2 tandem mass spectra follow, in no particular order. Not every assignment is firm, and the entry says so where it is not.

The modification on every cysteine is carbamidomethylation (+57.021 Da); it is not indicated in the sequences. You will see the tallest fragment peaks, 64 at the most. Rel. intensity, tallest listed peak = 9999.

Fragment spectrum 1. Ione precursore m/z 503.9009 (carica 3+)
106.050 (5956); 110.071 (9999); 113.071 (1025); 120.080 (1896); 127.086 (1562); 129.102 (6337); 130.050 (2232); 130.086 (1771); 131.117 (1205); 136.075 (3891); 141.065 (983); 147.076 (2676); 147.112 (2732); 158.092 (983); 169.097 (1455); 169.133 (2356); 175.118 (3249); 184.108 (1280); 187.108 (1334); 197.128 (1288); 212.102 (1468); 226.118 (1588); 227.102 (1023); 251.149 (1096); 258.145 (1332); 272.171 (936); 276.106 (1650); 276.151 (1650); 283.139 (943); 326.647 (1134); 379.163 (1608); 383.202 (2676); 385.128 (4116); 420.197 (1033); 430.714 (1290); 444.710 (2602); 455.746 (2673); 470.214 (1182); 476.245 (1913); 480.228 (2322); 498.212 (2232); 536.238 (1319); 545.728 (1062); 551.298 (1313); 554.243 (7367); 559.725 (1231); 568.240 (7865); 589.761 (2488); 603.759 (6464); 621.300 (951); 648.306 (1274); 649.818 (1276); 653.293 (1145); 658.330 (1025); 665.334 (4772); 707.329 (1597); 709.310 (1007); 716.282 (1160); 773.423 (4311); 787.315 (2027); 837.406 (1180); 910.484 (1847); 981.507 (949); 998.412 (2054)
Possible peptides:
1. SCHLAM[Oxidation]APNHAVVS, probability 0.99
Intensity explained: 33%; Bond coverage: 9 of 13; Residues the ladder does not order: S1-H3, A5-M6, P8-N9
What each peak is: 110.07 (H immonium), 568.24 (b10(2+)), 603.76 (b11(2+)), 106.05 (y1), 385.13 (b3), 498.21 (b4), 998.41 (b9), 787.32 (b7), 187.11 (y2-18), 559.73 (b10-17(2+)), 470.21 (a4), 716.28 (b6), 653.29 (b12(2+)), 420.20 (internal APNH), 283.14 (internal APN)

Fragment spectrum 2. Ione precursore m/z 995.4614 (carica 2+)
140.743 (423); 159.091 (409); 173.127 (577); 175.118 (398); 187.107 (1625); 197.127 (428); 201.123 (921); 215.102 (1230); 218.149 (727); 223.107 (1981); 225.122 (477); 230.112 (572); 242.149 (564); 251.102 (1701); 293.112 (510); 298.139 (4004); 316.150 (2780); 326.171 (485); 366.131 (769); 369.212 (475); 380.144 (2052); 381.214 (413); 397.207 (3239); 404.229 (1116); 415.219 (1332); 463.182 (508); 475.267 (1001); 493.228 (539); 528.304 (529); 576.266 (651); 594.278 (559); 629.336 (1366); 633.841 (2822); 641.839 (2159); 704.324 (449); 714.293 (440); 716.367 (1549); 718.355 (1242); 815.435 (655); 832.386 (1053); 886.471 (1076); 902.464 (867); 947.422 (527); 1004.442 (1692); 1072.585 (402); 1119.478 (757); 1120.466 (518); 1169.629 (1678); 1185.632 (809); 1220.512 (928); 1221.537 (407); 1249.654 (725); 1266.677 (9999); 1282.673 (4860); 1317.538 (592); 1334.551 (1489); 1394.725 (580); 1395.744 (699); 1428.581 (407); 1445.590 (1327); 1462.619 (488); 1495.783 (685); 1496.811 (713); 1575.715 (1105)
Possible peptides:
1. DVTVLQNTDGN[Deamidated]NNEAWAK, probability 0.70
2. DVTVLQNTDGNN[Deamidated]NEAWAK, probability 0.25
Same sequence; the site is what is uncertain.
What each peak is (top candidate): 298.14 (b3-18), 397.21 (b4-18), 316.15 (b3), 1004.44 (y9), 187.11 (a2), 1334.55 (y12), 415.22 (b4), 1445.59 (y13-17), 718.36 (y6), 215.10 (b2), 404.23 (y3), 1575.72 (y14), 832.39 (y7), 475.27 (y4), 1220.51 (y11), 201.12 (y2-17), 1119.48 (y10), 218.15 (y2), 1317.54 (y12-17), 528.30 (b5), 947.42 (y8), 1462.62 (y13), 159.09 (W immonium)

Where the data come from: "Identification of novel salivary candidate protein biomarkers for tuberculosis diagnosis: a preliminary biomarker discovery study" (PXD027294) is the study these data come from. Derived from Homo sapiens. enzyme=trypsin. Spectra were acquired by HCD fragmentation; the instrument was Q Exactive.